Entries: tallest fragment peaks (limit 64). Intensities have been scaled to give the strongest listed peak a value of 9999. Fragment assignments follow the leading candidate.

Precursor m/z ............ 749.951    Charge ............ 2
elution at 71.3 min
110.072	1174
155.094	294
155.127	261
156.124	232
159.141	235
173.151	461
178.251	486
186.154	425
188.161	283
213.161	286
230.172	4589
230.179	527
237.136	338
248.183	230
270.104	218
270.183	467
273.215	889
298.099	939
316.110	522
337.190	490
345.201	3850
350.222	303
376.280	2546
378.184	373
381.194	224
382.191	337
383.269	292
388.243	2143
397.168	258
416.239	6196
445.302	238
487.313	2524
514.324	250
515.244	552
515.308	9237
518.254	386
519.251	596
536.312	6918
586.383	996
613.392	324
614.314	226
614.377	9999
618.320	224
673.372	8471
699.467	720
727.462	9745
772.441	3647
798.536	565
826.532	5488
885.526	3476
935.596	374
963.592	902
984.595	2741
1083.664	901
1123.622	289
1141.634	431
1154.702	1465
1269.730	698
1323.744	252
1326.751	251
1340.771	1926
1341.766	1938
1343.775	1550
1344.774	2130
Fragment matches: y1 +K[+229.1629] at 376.280, y2 +C[+57.0215] at 536.312, y3 +H at 673.372, y4 +V at 772.441, y5 +L at 885.526, y6 +V at 984.595, y7 +V at 1083.664, y8 +A at 1154.702, b1 +[+229.1629]-D at 345.201, b2 +A at 416.239, b3 +V at 515.308, b4 +V at 614.377, b5 +L at 727.462, b6 +V at 826.532, b7 +H at 963.592, b8 +C[+57.0215] at 1123.622, a2 at 388.243, a3 at 487.313, a4 at 586.383, a5 at 699.467, a6 at 798.536, a7 at 935.596, internal-VL at 213.161, internal-VH at 237.136, internal-HC[+57.0215]-CO at 270.104, internal-AVV at 270.183, internal-HC[+57.0215] at 298.099, internal-LVH at 350.222, internal-AVVL at 383.269, internal-VHC[+57.0215] at 397.168, Imm-H at 110.072, tag ion at 230.172
Sequence: [+229.1629]-DAVVLVHC[+57.0215]K[+229.1629], probability 99%
Modified residues: a TMT 6/10/11-plex tag on the N-terminus, carbamidomethylation on C8 and a TMT 6/10/11-plex tag on K9
Theoretical neutral mass: 1497.8743 Da
Protein match: Rhodanese domain protein (Dhaf_1513, B8FP40)
Residues: 133-141
Species: Desulfitobacterium hafniense
Observed mass: 1497.887 Da

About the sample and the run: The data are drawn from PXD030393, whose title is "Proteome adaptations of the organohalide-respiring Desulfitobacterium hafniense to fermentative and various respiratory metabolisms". Biological source: Desulfitobacterium hafniense DCB-2. Experimental condition: strain: DCB-2; material: cells; extract: OFF-Gel peptide fraction; fraction: 09. Proteins were proteolysed with trypsin. How were the spectra acquired? On Orbitrap Fusion Lumos, using HCD.